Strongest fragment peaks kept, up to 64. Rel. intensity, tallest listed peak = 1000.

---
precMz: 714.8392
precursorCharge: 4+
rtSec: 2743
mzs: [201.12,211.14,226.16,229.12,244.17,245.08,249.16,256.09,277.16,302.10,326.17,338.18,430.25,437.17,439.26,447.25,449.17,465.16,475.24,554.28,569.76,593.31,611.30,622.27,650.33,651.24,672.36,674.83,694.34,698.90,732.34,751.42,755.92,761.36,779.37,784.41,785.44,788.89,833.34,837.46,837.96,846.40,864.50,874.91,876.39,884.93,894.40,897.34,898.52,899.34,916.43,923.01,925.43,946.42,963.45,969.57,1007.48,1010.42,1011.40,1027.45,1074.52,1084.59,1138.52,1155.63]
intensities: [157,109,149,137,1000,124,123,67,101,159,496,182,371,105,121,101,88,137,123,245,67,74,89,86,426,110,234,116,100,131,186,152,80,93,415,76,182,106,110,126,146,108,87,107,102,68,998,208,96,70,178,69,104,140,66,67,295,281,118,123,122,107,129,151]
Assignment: LSHHM[Oxidation]C[Carbamidomethyl]DLKPLDLDGTLDEGYWPK [99%]
Chemical formula: C126H190N32O40S2; Mass error: +0.6 ppm; Share of listed intensity explained: 75%; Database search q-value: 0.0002; Residues the ladder does not order: L1-S2, C6-D7, P10-L11, P23-K24
Interpreted peaks: 244.17 y2, 894.40 y7, 326.17 PLD internal, 650.33 y5, 779.37 y6, 430.25 y3, 1007.48 y8, 1010.42 b8, 554.28 PLDLD internal, 897.34 b7, 732.34 b12^2, 338.18 b3, 916.43 b16-H2O^2, 302.10 DEG internal, 201.12 b2, 226.16 y2-H2O, 946.42 b8-CH4SO, 465.16 DEGY internal, 229.12 b4-H2O^2, 1138.52 b9, 245.08 DE internal, 475.24 b4, 1074.52 b9-CH4SO, 439.26 PLDL internal, 674.83 b11^2, 833.34 b7-CH4SO, 211.14 PL internal, 846.40 b14^2, 874.91 b15^2, 788.89 b13^2, 925.43 b16^2, 876.39 y7-H2O, 447.25 a4, 761.36 y6-H2O, 611.30 PLDLDG internal, 449.17 b7^2, 622.27 b5, 593.31 y4, 569.76 b9^2

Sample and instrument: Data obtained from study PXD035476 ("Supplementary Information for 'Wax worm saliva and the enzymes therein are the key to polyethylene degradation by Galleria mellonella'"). Sampled organism(s): Galleria mellonella. The study asks whether wax worm (Galleria mellonella larva) saliva and its enzymes oxidize and depolymerize polyethylene. Saliva proteins were profiled by shotgun proteomics, and fractions from size exclusion and ion exchange chromatography were analysed to narrow down candidate oxidases. Conditions of this sample: material: saliva; time: larva; medium: beeswax. The peptides come from proteins digested with trypsin. Instrument | Q Exactive HF.